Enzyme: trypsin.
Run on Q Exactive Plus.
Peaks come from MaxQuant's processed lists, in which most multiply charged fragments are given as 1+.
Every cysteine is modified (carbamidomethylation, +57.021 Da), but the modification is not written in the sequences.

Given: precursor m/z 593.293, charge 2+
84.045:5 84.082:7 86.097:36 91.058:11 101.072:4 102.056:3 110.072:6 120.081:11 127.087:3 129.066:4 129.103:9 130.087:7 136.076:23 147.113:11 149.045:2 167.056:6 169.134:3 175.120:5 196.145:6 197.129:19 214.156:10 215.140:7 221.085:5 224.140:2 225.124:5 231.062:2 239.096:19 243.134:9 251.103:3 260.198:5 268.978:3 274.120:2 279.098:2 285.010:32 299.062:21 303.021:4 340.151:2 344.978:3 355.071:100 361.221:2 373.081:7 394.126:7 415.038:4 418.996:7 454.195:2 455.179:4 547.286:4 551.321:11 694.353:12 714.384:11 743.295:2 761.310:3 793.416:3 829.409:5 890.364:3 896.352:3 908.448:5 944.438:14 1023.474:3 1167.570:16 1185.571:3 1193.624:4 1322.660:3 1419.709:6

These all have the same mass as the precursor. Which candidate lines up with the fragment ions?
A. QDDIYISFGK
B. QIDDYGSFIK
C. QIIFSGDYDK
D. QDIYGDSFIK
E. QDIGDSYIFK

Option B.

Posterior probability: 99%
Explained peaks: 84.05 Q-NH3 immonium; 84.08 K-NH3 immonium; 86.10 L/I immonium; 101.07 a1; 120.08 F immonium; 129.10 y1-H2O; 130.09 y1-NH3; 136.08 Y immonium; 147.11 y1; 214.16 a2; 224.14 b2-H2O; 225.12 b2-NH3; 260.20 y2; 340.15 b3-NH3; 394.13 DDY internal; 454.20 b4-H2O; 455.18 b4-NH3; 551.32 y5; 714.38 y6; 761.31 b7-H2O; 829.41 y7; 944.44 y8